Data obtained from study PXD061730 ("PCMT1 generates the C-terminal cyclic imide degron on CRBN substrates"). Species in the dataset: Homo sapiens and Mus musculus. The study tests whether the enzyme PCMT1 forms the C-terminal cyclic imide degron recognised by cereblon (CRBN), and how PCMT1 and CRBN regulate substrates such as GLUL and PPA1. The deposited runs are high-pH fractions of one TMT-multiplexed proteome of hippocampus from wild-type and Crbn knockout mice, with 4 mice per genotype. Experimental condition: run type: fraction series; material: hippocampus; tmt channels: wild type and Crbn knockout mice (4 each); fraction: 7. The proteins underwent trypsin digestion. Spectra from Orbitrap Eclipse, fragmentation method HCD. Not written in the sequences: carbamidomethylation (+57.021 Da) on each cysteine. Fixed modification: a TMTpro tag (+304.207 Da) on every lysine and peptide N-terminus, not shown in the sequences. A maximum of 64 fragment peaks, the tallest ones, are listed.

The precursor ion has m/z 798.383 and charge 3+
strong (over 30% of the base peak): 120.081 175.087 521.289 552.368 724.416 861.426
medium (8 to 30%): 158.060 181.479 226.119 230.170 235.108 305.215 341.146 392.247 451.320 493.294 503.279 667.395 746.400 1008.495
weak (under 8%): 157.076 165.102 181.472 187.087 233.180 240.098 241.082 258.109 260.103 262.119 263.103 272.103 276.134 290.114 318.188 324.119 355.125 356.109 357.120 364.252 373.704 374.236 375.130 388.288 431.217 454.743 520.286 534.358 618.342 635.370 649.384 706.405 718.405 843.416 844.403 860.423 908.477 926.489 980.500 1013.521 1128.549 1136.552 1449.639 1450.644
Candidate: SEPQDFQEDSW(ox)GDTK 90%
Chemical formula: C91[13C]14H155N21[15N]4O38
Calculated monoisotopic mass: 2392.1316 Da
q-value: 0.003
Protein: Microtubule-associated protein 1A (Map1a, Q9QYR6)
Protein's organism: Mus musculus
Measured neutral mass: 2392.127 Da
Order not shown by the fragments: none
Matched peaks: 120.081 immonium F, 226.119 int(PQ), 235.108 int(DF-CO), 240.098 int(QE-H2O), 258.109 int(QE), 260.103 int(W(ox)G), 262.119 int(SW(ox)-CO), 263.103 int(DF), 272.103 int(SW(ox)-H2O), 276.134 int(FQ), 290.114 int(SW(ox)), 305.215 intact tag, 341.146 int(PQD), 364.252 a1, 375.130 int(W(ox)GD), 392.247 b1, 451.320 y1, 454.743 y5-H2O(2+), 493.294 a2, 503.279 b2-H2O, 521.289 b2, 534.358 y2-H2O, 552.368 y2, 618.342 b3, 649.384 y3-H2O, 667.395 y3, 706.405 y4-H2O, 718.405 a4, 724.416 y4, 746.400 b4, 843.416 b5-H2O, 844.403 b5-NH3, 861.426 b5, 908.477 y5-H2O, 926.489 y5, 980.500 a6, 1008.495 b6, 1013.521 y6, 1128.549 y7, 1136.552 b7, 1449.639 b10-H2O, 1450.644 b10-H2O+i